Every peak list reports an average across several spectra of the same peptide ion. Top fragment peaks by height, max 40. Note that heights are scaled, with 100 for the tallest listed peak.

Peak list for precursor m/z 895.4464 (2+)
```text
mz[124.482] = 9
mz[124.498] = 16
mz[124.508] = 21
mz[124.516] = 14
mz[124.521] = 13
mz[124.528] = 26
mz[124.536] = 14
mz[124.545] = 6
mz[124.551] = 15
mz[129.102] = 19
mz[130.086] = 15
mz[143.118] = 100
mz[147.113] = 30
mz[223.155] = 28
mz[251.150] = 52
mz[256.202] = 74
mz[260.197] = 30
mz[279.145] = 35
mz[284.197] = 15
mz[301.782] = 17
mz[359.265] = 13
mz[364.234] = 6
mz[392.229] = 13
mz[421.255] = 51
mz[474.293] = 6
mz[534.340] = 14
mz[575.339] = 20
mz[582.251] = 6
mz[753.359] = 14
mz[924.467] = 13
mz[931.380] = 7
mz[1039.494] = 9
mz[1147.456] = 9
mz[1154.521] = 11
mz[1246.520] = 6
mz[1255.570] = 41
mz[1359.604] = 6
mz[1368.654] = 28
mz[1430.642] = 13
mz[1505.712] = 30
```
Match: (+58.01)-IIHLTDDSFDTDVLK 99%
PTMs: carboxymethylation on the N-terminus
Formula: C79H124N18O29
Calculated monoisotopic mass: 1788.8782 Da
From protein: Thioredoxin 1 (trxA, P0AA25)
Location: 5-19
Stretches of unproven order: I1-I2, S8-D10
Ions assigned:
m/z 129.102: y1-18
m/z 130.086: y1-17
m/z 147.113: y1
m/z 260.197: y2
m/z 359.265: y3
m/z 364.234: internal IHL
m/z 474.293: y4
m/z 575.339: y5
m/z 753.359: y13^2
m/z 924.467: y8
m/z 1039.494: y9
m/z 1154.521: y10
m/z 1255.570: y11
m/z 1368.654: y12
m/z 1505.712: y13

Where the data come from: Sample origin: Escherichia coli. Fragmentation was carried out by HCD.